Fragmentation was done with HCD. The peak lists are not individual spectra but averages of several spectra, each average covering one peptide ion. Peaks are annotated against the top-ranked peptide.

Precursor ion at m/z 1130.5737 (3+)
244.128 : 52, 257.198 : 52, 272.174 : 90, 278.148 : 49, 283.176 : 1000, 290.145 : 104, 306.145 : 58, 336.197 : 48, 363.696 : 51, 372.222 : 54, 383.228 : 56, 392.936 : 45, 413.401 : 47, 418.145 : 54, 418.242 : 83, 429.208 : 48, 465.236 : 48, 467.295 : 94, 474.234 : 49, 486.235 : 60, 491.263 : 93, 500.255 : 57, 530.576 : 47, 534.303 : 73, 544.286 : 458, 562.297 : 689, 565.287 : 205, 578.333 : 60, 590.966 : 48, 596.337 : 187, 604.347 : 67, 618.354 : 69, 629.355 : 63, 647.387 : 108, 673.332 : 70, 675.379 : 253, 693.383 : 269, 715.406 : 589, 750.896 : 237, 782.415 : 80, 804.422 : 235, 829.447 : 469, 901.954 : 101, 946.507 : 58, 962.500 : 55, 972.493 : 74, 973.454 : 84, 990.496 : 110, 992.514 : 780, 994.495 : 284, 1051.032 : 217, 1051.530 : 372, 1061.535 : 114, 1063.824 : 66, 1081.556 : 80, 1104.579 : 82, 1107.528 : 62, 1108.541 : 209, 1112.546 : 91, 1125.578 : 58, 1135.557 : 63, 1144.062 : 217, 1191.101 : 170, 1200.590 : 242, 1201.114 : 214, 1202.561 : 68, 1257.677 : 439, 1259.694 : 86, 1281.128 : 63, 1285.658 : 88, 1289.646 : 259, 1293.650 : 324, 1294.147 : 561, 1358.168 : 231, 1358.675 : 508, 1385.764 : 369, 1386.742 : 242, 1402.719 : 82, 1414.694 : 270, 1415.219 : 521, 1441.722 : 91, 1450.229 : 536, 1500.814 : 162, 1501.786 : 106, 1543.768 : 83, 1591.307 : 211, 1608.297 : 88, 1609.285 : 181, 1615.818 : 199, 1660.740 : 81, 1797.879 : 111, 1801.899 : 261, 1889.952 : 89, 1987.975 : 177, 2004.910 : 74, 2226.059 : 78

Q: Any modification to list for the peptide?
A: Yes. Modification entry: cyclisation to pyroglutamate on Q1.

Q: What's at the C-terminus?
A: R (arginine).

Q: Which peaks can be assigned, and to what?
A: y2 +DR (290.145) | y3 +K (418.242) | y5 +SL (618.354) | y6 +P (715.406) | y7 +N (829.447) | y8 +Y (992.514) | y9 2+ +H (565.287) | y10 +K (1257.677) | y11 +K (1385.764) | y11 2+ (693.383) | y12 2+ +D (750.896) | y13 +D (1615.818) | y14 +W (1801.899) | y15 +W (1987.975) | y15 2+ (994.495) | y16 2+ +I (1051.032) | y17 2+ +D (1108.541) | y18 2+ +A (1144.062) | y19 2+ +L (1200.590) | y20 2+ +W (1293.650) | y21 2+ +E (1358.168) | y22 2+ +L (1414.694) | y23 2+ +A (1450.229) | y26 2+ +PGK (1591.307) | b3 +Q[-17.0265]PP (306.145) | b5 +GK (491.263) | b6 +A (562.297) | b7 +L (675.379) | b8 +E (804.422) | b9 +W (990.496) | b12 +LAD (1289.646) | b13 +I (1402.719) | b21 2+ (1281.128) | b27 2+ (1608.297) | y9-NH3 (1112.546) | y18-NH3 2+ (1135.557) | y23-NH3 2+ (1441.722) | b5-NH3 (474.234) | b6-H2O (544.286) | b9-H2O (972.493) | b20-NH3 2+ (1191.101) | a3 (278.148) | a6 (534.303) | a7 (647.387) | a9 (962.500) | DK internal (244.128) | KK internal (257.198) | PGK internal (283.176) | DKK internal (372.222) | LEW internal (429.208) | PGKAL internal (467.295) | WLAD internal (486.235) | ALEW internal (500.255) | PGKALE internal (596.337) | y16 2+ 13C (1051.530) | y20 2+ 13C (1294.147) | y21 2+ 13C (1358.675) | y22 2+ 13C (1415.219)

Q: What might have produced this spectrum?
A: {"Q[-17.0265]PPGKALEWLADIWWDDKKHYNPSLKDR": 0.99}